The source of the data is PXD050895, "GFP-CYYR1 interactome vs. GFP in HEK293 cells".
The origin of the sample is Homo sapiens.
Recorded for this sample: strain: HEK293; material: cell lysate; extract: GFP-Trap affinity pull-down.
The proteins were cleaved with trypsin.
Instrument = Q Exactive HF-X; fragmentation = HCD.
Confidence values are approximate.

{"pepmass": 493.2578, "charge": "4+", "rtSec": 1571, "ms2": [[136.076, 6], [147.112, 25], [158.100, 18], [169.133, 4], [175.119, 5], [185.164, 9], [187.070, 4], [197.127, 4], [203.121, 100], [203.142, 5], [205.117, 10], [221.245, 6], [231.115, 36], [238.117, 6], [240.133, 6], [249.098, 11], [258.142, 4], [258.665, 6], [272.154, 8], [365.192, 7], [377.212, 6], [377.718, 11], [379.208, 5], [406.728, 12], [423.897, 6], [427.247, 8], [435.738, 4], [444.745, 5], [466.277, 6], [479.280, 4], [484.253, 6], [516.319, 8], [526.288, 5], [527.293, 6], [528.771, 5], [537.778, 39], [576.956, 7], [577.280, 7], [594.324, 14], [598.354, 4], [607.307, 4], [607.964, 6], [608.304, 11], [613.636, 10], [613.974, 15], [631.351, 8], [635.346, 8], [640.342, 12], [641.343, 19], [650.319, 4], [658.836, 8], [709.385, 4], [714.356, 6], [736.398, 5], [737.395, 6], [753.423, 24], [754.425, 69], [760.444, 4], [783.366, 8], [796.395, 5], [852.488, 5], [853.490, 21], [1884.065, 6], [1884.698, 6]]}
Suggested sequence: LQHFQELGEEKDNRVK
How sure: almost certain, 99%
Elemental formula: C85H136N26O28 | Calculated mass: 1969.0017 Da | Error: +0.2 ppm | Explained intensity: 22% | Bond coverage: 9 of 15 | Source protein: Golgin subfamily A member 4 (GOLGA4, Q13439) | Location: 1566-1581 | Protein's organism: Homo sapiens | Observed mass: 1969.002 Da | Residues whose order the peaks leave open: L1-Q2, F4-Q5, G8-E9, E10-K11, N13-V15
Labelled peaks:
147.11  y1
258.67  y4²⁺
379.21  b3
435.74  y7-H2O²⁺
444.75  y7²⁺
516.32  y4
528.77  y9-H2O²⁺
537.78  y9²⁺
576.96  y14³⁺
594.32  y10²⁺
631.35  y5
650.32  y11-NH3²⁺
658.84  y11²⁺
714.36  y12-NH3²⁺
783.37  b6
796.40  y13²⁺